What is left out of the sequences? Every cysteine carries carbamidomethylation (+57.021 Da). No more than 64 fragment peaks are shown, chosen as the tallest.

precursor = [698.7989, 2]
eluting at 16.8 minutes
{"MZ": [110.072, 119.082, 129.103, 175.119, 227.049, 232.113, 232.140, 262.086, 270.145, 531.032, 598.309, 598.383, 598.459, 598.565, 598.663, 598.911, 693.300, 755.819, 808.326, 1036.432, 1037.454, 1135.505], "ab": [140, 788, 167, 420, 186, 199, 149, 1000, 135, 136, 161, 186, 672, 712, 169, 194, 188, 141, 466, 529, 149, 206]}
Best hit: TCVDIDECATGR
Match confidence: 99%
Modified residues: only the fixed ones | Formula: C53H89N17O23S2 | Calculated monoisotopic mass: 1395.5759 Da | Precursor mass error: +5.3 ppm | Intensity explained: 42% | Bond coverage: 6 of 11 | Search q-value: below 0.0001 | Protein match: Nephronectin (Npnt, Q91V88) | Protein positions: 166-177 | Taxon: Mus musculus | Neutral mass: 1395.583 Da | Order not shown by the fragments: T1-C2, D4-I5, E7-T10
Assigned peaks: 175.12 -> y1, 232.14 -> y2, 262.09 -> b2, 693.30 -> y6, 808.33 -> y7, 1036.43 -> y9, 1135.51 -> y10

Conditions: Taxon: Mus musculus. EVs isolated from conditioned media of GAN-KP cells; proteins analysed by LC-MS/MS on a Q Exactive and searched against SwissProt Mus musculus. Conditions of this sample: strain: GAN-KP gastric cancer cells; material: extracellular vesicles from conditioned medium. Proteolysis was carried out with trypsin. The peptides were measured on Q Exactive.